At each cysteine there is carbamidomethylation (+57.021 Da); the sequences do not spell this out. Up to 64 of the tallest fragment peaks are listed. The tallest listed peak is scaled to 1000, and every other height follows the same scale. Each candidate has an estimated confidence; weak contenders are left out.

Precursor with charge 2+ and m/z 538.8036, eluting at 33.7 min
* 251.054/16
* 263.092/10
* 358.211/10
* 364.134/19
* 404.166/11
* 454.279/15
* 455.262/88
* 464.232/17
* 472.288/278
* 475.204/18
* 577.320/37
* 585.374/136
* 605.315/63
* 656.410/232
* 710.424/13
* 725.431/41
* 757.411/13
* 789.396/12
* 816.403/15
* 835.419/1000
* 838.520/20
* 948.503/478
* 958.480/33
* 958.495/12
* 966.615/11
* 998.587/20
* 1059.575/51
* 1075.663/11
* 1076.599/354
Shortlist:
1. KLNKTADMR (0.75)
Observed mass: 1075.593 Da
Fragment ions:
404.166	y3-NH3
475.204	y4-NH3
585.374	b5
656.410	b6
835.419	y7
948.503	y8

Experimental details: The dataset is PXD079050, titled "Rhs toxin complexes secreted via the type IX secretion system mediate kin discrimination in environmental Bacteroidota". Species of origin: Chryseobacterium nematophagum. Proteins were proteolysed with trypsin. Instrument used: timsTOF HT.